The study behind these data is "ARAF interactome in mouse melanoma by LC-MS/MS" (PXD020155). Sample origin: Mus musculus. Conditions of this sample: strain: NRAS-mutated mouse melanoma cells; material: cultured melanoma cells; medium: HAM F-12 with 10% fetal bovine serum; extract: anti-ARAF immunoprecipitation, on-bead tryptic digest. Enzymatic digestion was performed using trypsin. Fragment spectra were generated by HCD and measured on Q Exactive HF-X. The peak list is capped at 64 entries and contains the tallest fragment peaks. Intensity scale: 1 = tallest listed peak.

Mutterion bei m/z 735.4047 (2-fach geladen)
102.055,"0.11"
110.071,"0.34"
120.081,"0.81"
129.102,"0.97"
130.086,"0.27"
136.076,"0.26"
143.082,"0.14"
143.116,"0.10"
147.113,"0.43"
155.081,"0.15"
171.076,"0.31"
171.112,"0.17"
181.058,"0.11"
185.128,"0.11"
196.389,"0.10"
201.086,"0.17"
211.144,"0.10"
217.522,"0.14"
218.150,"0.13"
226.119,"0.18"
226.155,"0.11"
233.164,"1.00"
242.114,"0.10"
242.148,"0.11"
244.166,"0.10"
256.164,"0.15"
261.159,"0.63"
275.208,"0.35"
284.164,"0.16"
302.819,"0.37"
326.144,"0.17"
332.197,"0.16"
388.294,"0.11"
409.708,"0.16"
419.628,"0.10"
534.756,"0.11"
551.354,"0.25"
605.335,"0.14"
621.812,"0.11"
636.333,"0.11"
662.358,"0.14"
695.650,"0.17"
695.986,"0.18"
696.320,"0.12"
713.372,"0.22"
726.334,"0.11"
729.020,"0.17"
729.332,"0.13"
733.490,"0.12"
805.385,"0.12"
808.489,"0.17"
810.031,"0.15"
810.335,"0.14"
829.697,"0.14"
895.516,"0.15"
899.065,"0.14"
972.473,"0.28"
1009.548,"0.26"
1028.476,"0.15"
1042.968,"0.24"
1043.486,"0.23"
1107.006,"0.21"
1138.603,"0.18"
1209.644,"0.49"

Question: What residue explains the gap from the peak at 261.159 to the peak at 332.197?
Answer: The difference is 71.038, which corresponds to alanine (A), residue mass 71.037.

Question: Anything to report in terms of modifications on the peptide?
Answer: Nope.

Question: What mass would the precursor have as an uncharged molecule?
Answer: Computed: 1468.795 Da. Method: (m/z − 1.00728) × 2.

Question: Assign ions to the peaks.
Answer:
a2: 233.164
y1-H2O: 129.102
Imm-F: 120.081
b2: 261.159
y11: 1209.644
y1: 147.113
y2: 275.208
y1-NH3: 130.086
y9: 1009.548
Imm-Y: 136.076
y4: 551.354
y10: 1138.603
y7: 808.489
internal AE: 201.086
b3: 332.197
y8: 895.516
y11²⁺: 605.335
b12²⁺: 662.358
internal LA: 185.128
y3: 388.294
Imm-E: 102.055

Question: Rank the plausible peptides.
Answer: FLAENSASVYIKK
Match probability: 0.99

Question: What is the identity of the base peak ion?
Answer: The ion a2 accounts for m/z 233.164: the first 2 residues (FL), charge 1+, minus CO.